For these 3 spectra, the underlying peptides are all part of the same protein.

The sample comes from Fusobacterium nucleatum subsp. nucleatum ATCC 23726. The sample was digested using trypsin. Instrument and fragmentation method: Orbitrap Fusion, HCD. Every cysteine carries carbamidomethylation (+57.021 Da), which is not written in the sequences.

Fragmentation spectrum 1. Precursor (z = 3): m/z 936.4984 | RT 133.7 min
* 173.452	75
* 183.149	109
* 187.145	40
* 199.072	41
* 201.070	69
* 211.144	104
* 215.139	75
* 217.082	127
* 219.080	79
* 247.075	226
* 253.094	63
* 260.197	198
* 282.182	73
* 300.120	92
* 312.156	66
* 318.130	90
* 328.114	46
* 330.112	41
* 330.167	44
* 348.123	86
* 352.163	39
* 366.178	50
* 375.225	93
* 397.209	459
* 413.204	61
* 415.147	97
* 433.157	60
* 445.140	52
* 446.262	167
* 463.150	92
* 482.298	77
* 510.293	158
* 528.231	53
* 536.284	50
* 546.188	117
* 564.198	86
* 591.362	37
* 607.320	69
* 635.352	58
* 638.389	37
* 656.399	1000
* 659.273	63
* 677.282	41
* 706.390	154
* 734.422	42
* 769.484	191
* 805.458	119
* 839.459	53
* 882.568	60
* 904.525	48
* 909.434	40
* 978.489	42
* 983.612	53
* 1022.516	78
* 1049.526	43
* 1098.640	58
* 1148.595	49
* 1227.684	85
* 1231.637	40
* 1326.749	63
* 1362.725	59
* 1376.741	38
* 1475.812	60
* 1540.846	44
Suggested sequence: MDTDTIVAGLLHDVVEDTLIPIADIK
Conf.: confident, 99%
Assigned peaks: y2 = 260.197; y3 = 375.225; y4 = 446.262; y6 = 656.399; y7 = 769.484; y8 = 882.568; y9 = 983.612; y10 = 1098.640; y11 = 1227.684; y12 = 1326.749; y14 = 1540.846; y15++ = 839.459; b2 = 247.075; b3 = 348.123; b4 = 463.150; b5 = 564.198; b6 = 677.282; y6-H2O = 638.389; b3-H2O = 330.112; b4-H2O = 445.140; b5-H2O = 546.188; b6-H2O = 659.273; a2 = 219.080; internal IP-CO = 183.149; internal TI-CO = 187.145; internal DT-H2O = 199.072; internal IP = 211.144; internal TI = 215.139; internal DT = 217.082; internal HD = 253.094; internal PIA = 282.182; internal TDT-H2O = 300.120; internal DTI-H2O = 312.156; internal TDT = 318.130; internal DTI = 330.167; internal HDV = 352.163; internal LHD = 366.178; internal PIAD = 397.209; internal DTDT = 433.157; internal PIADI = 510.293

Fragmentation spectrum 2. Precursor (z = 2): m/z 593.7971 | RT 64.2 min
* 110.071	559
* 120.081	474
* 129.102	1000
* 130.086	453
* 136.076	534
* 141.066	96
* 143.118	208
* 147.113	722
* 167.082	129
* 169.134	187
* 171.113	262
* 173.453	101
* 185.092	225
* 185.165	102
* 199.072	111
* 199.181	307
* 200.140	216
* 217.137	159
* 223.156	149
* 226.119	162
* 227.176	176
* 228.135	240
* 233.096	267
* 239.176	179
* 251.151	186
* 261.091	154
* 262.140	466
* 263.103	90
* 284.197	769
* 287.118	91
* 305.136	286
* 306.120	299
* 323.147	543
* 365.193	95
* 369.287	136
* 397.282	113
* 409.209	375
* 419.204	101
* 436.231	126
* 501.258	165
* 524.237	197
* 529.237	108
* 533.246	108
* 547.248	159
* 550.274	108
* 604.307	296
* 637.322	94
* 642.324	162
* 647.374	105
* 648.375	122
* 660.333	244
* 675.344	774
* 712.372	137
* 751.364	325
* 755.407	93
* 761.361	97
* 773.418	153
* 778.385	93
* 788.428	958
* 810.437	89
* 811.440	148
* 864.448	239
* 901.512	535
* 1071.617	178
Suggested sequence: ANHLNLDFDK
Conf.: confident, 99%
Assigned peaks: y1 = 147.113; y2 = 262.140; y3 = 409.209; y4 = 524.237; y5 = 637.322; y6 = 751.364; y7 = 864.448; y8++ = 501.258; b3 = 323.147; b4 = 436.231; b5 = 550.274; b7 = 778.385; y1-H2O = 129.102; y1-NH3 = 130.086; b3-H2O = 305.136; b3-NH3 = 306.120; b4-NH3 = 419.204; b5-NH3 = 533.246; b7-NH3 = 761.361; internal NHL = 365.193; immonium H = 110.071; immonium F = 120.081

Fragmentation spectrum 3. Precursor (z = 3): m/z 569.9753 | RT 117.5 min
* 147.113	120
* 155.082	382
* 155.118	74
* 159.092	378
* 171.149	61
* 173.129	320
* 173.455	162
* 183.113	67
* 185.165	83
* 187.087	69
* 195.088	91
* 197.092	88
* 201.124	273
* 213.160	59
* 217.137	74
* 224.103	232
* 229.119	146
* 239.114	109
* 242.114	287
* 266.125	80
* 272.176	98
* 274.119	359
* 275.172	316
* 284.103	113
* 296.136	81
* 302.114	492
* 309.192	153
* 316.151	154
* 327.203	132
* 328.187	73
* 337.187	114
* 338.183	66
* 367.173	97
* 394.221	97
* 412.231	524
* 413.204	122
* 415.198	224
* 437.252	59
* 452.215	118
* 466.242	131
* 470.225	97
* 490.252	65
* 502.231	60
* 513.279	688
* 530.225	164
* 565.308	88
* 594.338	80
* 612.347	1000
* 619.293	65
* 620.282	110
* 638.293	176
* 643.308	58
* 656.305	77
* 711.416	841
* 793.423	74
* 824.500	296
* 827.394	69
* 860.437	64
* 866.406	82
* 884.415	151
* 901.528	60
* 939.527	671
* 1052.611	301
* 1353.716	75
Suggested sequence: GPSIDWLDIVVTHGAK
Conf.: confident, 99%
Assigned peaks: y1 = 147.113; y3 = 275.172; y4 = 412.231; y5 = 513.279; y6 = 612.347; y7 = 711.416; y8 = 824.500; y9 = 939.527; y10 = 1052.611; y12 = 1353.716; b2 = 155.082; b3 = 242.114; b5 = 470.225; b6 = 656.305; b8 = 884.415; y2-NH3 = 201.124; y4-H2O = 394.221; y6-H2O = 594.338; b3-H2O = 224.103; b4-H2O = 337.187; b5-H2O = 452.215; b6-H2O = 638.293; b8-H2O = 866.406; internal IV-CO = 185.165; internal HG = 195.088; internal IV = 213.160; internal ID = 229.119; internal TH = 239.114; internal HGA = 266.125; internal DW-CO = 274.119; internal THG = 296.136; internal DW = 302.114; internal SID = 316.151; internal DIV = 328.187; internal VTH = 338.183; internal THGA = 367.173; internal PSID = 413.204; internal IDW = 415.198; internal VVTH = 437.252; internal SIDW = 502.231; internal DWLD = 530.225; immonium W = 159.092

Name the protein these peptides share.
RelA/SpoT family protein (relA, D5RBD6).

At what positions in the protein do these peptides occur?
ANHLNLDFDK (14-23), MDTDTIVAGLLHDVVEDTLIPIADIK (62-87), GPSIDWLDIVVTHGAK (450-465).

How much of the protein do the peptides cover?
Coverage by residue: 52 of 725 (7%).